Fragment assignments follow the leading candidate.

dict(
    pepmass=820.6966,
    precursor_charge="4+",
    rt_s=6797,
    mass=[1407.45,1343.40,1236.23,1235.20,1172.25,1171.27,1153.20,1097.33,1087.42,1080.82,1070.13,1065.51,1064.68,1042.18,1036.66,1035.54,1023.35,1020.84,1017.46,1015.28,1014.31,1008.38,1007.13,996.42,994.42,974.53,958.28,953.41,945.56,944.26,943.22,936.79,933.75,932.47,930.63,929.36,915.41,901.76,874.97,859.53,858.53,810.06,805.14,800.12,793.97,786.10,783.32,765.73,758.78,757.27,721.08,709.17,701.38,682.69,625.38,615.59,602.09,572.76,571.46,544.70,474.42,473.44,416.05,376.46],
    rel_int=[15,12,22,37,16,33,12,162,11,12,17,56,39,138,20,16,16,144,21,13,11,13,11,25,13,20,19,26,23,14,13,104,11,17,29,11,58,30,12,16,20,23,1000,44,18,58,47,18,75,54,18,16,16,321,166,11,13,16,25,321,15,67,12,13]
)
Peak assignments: y2 +PK(+229.16) (473.44); y4 +AK(+229.16) (901.76); y5^2 +W (544.70); y10^3 (625.38); y12^3 +GN(+0.98) (682.69); b16^2 (1097.33); b19^3 +WAK(+229.16) (936.79); y2 13C (474.42)
Top candidate: (+229.16)-EAM(+15.99)EDGEIDGN(+0.98)K(+229.16)VTLDWAK(+229.16)PK(+229.16)
Estimated confidence: fairly high
Calculated mass: 3278.7516 Da
Bond coverage: 5 of 20
Protein match: Nucleolin (NCL, P19338)
Protein positions: 628-648
Protein's organism: Homo sapiens
Precursor neutral mass: 3278.757 Da
Order not fixed by the main ion series: E1-D9, G10-N11, K12-D16, A18-K19, P20-K21

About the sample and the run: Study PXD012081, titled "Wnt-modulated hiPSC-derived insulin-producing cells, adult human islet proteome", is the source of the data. The material is from Homo sapiens. Sample details: run type: fraction series; material: hiPSC-derived pancreatic endocrine cells and adult pancreatic islets (mixed in TMT pool); extract: basic pH reversed-phase peptide fraction. Peptides were produced with trypsin as the protease. Instrument used: Orbitrap Fusion. Fragmentation used: CID. Fragments were measured at unit resolution, so match them within 0.5 m/z.